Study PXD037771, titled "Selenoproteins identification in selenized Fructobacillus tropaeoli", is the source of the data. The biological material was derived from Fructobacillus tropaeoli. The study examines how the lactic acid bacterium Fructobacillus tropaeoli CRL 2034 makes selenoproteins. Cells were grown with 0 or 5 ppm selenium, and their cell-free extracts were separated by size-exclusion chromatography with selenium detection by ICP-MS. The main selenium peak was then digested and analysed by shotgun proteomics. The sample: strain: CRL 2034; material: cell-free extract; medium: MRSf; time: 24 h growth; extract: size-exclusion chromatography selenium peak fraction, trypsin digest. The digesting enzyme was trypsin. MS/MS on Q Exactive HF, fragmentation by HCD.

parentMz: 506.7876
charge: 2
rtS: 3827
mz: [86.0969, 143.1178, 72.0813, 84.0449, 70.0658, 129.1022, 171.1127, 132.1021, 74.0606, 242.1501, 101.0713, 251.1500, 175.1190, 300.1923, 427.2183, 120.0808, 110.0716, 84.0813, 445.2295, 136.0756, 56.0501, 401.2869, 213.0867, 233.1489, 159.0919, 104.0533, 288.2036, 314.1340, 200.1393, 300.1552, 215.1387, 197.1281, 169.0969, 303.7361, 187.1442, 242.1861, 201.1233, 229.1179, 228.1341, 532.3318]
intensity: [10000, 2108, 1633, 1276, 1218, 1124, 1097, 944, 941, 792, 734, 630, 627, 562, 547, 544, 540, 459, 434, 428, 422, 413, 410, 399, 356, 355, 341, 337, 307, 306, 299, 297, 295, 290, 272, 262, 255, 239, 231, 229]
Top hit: AGIVNLPDTL
Match probability: 0.65
Precursor neutral mass: 1011.561 Da
Ion assignments:
- 86.10: immonium L/I
- 143.12: internal-GI-CO
- 72.08: immonium V
- 70.07: immonium P
- 171.11: internal-GI
- 132.10: y1
- 74.06: immonium T
- 242.15: b3
- 101.07: a2
- 427.22: y4-H2O
- 445.23: y4
- 213.09: internal-PD
- 233.15: y2
- 314.13: internal-PDT
- 200.14: internal-NL-CO
- 215.14: y2-H2O
- 228.13: internal-NL